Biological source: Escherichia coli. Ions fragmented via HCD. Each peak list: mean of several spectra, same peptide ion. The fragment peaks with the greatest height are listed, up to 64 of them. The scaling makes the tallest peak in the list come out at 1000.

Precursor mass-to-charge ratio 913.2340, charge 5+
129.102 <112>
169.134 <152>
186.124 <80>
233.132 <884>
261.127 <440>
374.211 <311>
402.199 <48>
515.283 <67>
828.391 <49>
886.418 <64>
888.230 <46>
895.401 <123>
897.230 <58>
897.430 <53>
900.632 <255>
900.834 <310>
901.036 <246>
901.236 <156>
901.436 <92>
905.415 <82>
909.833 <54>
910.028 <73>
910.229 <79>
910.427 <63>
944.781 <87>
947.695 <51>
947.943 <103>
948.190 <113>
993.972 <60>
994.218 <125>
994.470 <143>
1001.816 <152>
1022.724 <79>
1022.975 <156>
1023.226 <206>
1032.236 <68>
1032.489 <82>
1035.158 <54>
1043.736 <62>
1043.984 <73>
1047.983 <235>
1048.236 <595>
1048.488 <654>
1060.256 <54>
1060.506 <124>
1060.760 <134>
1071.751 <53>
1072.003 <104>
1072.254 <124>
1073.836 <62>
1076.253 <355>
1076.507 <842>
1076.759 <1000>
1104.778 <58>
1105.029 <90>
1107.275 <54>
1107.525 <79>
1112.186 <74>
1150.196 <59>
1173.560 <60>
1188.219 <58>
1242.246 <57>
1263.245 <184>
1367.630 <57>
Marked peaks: [(1173.560, "y20^2"), (828.391, "y21^3 +H"), (944.781, "y24^3 +VSY"), (1035.158, "y27^3 +TGL"), (1150.196, "y30^3 +DDD"), (1263.245, "y33^3 +PEI"), (261.127, "b2 +M(ox)I"), (374.211, "b3 +L"), (1107.525, "y19-NH3^2"), (233.132, "a2"), (909.833, "p-NH3^5"), (402.199, "internal-TDGK"), (910.028, "p-NH3^5 isotope"), (910.229, "p-NH3^5 2nd isotope"), (910.427, "p-NH3^5 3rd isotope")]
ID: M(ox)ILTDGKPEIDDDTGLVSYHDQQGNAM(ox)QINRDDVSQIIER (confidence 60%)